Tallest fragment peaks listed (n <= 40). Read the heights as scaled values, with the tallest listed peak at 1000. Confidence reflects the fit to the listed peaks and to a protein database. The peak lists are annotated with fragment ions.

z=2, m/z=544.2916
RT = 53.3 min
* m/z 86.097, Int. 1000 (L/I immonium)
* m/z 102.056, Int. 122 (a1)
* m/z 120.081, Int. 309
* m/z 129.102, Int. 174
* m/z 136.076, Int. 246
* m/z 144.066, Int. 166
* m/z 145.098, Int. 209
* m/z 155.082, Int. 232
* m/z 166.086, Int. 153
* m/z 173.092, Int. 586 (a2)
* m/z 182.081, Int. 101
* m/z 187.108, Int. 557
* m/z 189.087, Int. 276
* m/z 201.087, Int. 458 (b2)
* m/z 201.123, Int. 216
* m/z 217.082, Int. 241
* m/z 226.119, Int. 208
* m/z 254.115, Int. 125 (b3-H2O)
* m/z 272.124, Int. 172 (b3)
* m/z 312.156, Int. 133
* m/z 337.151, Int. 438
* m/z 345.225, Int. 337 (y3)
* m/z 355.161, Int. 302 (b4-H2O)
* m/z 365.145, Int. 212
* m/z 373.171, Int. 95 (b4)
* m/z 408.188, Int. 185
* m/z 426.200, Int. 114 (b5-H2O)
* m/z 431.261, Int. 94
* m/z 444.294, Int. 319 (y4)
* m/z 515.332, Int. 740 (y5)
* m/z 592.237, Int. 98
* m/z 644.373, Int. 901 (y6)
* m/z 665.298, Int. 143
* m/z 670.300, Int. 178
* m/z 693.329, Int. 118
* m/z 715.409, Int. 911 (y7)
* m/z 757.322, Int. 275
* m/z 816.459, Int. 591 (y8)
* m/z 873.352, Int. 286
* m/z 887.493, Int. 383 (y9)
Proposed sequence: EAATAEAVGRL (confidence 0.99)
Formula: C45H78N14O17 | Monoisotopic mass: 1086.5669 Da | Mass error: +1.6 ppm | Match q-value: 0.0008 | From protein: Reticulophagy regulator 2 (RETREG2, Q8NC44) | Location: 42-52 | Protein's organism: Homo sapiens | Measured neutral mass: 1086.569 Da | Order not shown by the fragments: E1-A2, G9-L11

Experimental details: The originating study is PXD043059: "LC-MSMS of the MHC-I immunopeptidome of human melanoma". The material is from Homo sapiens. Conditions of this sample: extract: MHC class I immunoprecipitated peptides. Was there a digestion step? No, the peptides were measured without protease treatment. Spectra were acquired on orbitrap.